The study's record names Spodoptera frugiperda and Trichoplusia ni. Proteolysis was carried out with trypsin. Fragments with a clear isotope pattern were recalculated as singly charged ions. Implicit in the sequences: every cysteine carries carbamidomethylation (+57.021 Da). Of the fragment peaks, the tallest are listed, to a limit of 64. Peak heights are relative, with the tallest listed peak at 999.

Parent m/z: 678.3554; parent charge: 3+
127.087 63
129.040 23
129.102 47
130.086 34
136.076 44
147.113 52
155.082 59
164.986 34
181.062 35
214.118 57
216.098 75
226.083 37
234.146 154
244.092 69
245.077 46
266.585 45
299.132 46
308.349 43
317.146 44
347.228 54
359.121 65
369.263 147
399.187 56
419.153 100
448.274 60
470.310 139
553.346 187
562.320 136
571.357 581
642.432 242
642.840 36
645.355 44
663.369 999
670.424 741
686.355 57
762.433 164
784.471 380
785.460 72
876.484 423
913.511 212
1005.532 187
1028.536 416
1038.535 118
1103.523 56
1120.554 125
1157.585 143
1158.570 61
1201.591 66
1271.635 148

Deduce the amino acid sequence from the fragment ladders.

The neutral mass calculated from the precursor m/z 678.3554 and charge 3+ is 2032.044 Da.

y ladder (C-terminus first), start = water + proton (19.018):
y1 147.113: +128.095 = K
y2 234.146: +87.033 = S
y3 347.228: +113.082 = L/I
y4 448.274: +101.046 = T
y5 562.320: +114.046 = N
y6 663.369: +101.049 = T
y7 762.433: +99.064 = V
y8 876.484: +114.051 = N
y9 1005.532: +129.048 = E
y10 1120.554: +115.022 = D
From the last y ion to the whole peptide (MH+): 912.50 = a gap that this step does not resolve

Start at 1.007 (a proton) and follow the b series from the N-terminus:
b 369.263: +368.256 = a gap that this step does not resolve
b 470.310: +101.047 = T
b 571.357: +101.047 = T
b 670.424: +99.067 = V
b 784.471: +114.047 = N
b 913.511: +129.040 = E
b 1028.536: +115.025 = D
b 1157.585: +129.049 = E
b 1271.635: +114.050 = N

So far the sequence reads [368.256 Da]TTVNEDENVTNTLSK, with masses in place of the unread parts. Any L could be I.

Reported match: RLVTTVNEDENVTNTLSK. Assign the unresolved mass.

- RLV: calculated 368.254, observed 368.256
Total: 2032.044 Da calculated, 2032.044 Da from the precursor.

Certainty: 0.99
Peak annotations: y1 147.113, y2 234.146, y3 347.228, y4 448.274, y5 562.320, y6 663.369, y7 762.433, y8 876.484, y9 1005.532, y10 1120.554, b3 369.263, b4 470.310, b5 571.357, b6 670.424, b7 784.471, b8 913.511, b9 1028.536, b10 1157.585, b11 1271.635, y1-H2O 129.102, y1-NH3 130.086, y6-H2O 645.355, y10-NH3 1103.523, b2-NH3++ 127.087, b5-H2O 553.346, a6 642.432, VN internal 214.118, TN internal 216.098, NE-H2O internal 226.083, NE internal 244.092, ED internal 245.077, TNT internal 317.146, NED internal 359.121